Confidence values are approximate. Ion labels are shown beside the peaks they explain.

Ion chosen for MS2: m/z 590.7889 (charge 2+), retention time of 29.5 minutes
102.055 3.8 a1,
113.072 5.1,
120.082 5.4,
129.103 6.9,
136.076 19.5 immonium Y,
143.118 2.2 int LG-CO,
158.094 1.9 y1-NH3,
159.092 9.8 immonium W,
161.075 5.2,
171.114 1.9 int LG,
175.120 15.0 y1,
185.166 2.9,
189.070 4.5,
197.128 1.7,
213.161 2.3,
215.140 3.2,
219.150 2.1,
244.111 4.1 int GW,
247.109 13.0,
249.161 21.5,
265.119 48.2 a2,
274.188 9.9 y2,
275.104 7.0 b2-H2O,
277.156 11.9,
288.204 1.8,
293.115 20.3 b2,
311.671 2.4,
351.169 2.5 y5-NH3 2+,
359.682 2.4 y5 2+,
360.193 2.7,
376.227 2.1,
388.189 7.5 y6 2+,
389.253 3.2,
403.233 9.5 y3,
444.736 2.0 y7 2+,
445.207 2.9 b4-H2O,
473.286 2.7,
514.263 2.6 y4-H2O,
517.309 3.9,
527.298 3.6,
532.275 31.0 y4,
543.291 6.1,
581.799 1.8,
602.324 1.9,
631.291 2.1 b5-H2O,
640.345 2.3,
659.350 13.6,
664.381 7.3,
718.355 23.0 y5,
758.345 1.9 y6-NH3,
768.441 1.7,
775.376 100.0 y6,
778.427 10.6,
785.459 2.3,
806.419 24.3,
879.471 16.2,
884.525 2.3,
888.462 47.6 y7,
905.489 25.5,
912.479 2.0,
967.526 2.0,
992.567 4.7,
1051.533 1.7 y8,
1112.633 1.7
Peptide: EYLGWEEVR (prob. 99%)
Modified residues: none
Explained intensity: 62%
Bond coverage: 8 of 8
Protein: DUF499 domain-containing protein (GFC01_12375, A0A6N7ISI3)
Location: 654-662
Probably mixed in: YIVFGEGQIR/2 at m/z 591.32, with b2 277.16, y2 288.20, b3 376.23, y4 473.29, y5 602.32, y6 659.35, y7 806.42, y8 905.49

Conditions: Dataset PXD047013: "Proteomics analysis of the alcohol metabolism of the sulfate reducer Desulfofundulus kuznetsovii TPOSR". Sample: Desulfofundulus sp. TPOSR. Conditions of this sample: strain: TPOSR (DSM 110707); genome: GCF_011393055.1; material: cells; treatment: lactate (20 mM) as electron donor; time: mid-exponential phase. The proteins were cleaved with trypsin. Mass spectrometer Orbitrap Exploris 480, fragmentation HCD.